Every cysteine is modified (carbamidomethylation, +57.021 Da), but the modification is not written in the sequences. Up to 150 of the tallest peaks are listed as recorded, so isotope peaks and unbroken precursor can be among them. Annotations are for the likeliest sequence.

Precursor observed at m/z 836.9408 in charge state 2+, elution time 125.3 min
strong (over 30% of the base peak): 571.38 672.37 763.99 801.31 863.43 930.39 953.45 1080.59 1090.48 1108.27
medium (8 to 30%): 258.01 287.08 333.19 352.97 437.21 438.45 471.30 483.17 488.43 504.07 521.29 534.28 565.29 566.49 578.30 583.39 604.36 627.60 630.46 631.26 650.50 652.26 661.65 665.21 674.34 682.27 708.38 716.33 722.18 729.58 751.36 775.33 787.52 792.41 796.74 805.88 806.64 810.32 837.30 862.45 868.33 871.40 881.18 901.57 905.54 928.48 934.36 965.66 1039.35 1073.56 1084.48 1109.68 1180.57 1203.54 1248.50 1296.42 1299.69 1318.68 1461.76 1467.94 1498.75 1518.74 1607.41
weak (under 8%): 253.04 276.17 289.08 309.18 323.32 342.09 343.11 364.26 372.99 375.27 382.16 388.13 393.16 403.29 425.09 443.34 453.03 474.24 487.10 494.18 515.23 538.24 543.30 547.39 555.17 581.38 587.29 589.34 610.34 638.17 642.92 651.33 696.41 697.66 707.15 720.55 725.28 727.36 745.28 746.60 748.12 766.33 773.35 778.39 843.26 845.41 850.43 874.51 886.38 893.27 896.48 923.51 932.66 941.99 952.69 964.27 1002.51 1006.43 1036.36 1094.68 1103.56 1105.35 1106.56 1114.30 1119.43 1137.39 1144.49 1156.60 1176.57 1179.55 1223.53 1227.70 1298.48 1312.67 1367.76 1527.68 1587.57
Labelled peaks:
375.27,y3 +LSR
474.24,y4 +V
571.38,y5 +P
672.37,y6 +T
801.31,y7 +Q(deam)
930.39,y8 +E
1090.48,y9 +C
1203.54,y10 +L
787.52,y13++ +LEQ
342.09,b3 +VLE
583.39,b5 +QL
1498.75,b13
565.29,b5-H2O
725.28,b6-H2O
1084.48,b9-H2O
Assignment: VLEQLCEQ(deam)TPVLSR
ID confidence: 0.99
Modified residues: deamidation on Q8
Elemental formula: C71H121N19O25S
Calculated monoisotopic mass: 1671.8502 Da
Precursor mass error: +10.1 ppm
Matched intensity: 23%
Backbone bonds with an ion: 11 of 13
Protein: Large ribosomal subunit protein uL5 (CGC20_15690, A0A3S5H5A8)
Location: 38-51
Species: Leishmania donovani
Neutral mass: 1671.867 Da

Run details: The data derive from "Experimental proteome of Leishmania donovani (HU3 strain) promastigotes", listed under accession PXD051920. Species: Leishmania donovani. Recorded for this sample: strain: HU3; material: promastigote cells; time: mid-logarithmic growth phase; medium: RPMI with 10% fetal bovine serum and hemin. The protease here was trypsin. The instrument used was LTQ Orbitrap Velos. The fragment scans are low resolution (about ±0.5 m/z).